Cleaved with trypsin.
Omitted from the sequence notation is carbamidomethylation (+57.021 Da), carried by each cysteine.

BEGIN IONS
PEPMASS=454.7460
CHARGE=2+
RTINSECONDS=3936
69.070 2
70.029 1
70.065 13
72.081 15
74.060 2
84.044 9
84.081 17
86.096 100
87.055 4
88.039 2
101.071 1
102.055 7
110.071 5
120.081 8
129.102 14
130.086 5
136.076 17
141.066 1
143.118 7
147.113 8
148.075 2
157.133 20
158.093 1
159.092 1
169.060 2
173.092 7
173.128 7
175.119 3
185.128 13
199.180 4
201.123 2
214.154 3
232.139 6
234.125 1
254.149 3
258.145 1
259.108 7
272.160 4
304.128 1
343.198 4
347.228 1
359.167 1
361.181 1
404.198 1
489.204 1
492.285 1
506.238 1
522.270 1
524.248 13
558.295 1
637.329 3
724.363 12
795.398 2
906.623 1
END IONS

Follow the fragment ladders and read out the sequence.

The 2+ precursor ion, m/z 454.7460, has neutral mass 907.477 Da.

y ladder, read from the C-terminal end, beginning with water plus a proton (19.018):
y1 175.119: +156.101 = R
y2 232.139: +57.020 = G
y3 361.181: +129.042 = E
y4 524.248: +163.067 = Y
y5 637.329: +113.081 = L/I
y6 724.363: +87.034 = S
y7 795.398: +71.035 = A
Final y -> MH+: 113.09 = L/I

b series | from N-terminus | start H+ (1.007):
b2 185.128: +184.121 = perhaps A + L/I (order unknown)
b3 272.160: +87.032 = S

The match is LASLYEGR (calculated mass 907.476 Da). Note that the steps do not separate L from I.

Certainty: confident, 99%
Fragment assignments:
- 84.044: immonium E-H2O
- 86.096: immonium L/I
- 102.055: immonium E
- 136.076: immonium Y
- 157.133: a2
- 158.093: y1-NH3
- 173.128: SL-CO internal
- 175.119: y1
- 185.128: b2
- 201.123: SL internal
- 232.139: y2
- 254.149: b3-H2O
- 272.160: b3
- 361.181: y3
- 506.238: y4-H2O
- 524.248: y4
- 637.329: y5
- 724.363: y6
- 795.398: y7